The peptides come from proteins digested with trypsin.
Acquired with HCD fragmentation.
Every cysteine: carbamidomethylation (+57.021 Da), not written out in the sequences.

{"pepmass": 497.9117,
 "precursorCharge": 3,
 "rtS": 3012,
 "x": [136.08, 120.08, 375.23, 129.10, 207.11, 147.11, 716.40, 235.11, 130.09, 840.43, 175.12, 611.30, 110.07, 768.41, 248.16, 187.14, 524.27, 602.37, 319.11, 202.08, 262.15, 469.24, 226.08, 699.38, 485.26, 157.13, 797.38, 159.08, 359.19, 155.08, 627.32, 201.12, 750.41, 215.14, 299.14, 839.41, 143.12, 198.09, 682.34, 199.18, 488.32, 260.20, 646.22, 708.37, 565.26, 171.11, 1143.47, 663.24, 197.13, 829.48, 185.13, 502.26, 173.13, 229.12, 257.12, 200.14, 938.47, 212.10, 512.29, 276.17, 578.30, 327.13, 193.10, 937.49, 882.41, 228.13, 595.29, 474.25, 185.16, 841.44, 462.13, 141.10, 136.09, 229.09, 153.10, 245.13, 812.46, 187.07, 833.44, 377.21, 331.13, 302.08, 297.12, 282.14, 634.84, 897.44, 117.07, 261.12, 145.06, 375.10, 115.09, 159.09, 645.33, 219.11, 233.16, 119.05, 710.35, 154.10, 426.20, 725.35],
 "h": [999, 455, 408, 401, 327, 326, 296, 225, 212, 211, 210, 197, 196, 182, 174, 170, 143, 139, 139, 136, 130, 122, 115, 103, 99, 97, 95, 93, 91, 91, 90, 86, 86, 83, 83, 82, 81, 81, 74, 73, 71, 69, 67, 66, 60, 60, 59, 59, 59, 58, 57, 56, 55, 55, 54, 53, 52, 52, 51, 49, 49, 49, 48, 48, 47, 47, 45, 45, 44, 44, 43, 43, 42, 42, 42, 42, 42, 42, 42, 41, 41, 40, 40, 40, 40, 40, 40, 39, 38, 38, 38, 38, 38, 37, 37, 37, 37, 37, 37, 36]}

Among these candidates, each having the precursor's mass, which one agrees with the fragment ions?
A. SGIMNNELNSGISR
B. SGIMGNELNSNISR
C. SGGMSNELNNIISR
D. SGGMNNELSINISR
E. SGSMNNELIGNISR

Answer: C (SGGMSNELNNIISR).

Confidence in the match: 99%
Fragment assignments: 117.07 a2; 145.06 b2; 175.12 y1; 202.08 b3; 245.13 y2-NH3; 262.15 y2; 375.23 y3; 488.32 y4; 602.37 y5; 663.24 b7; 699.38 y6-NH3; 716.40 y6; 812.46 y7-NH3; 829.48 y7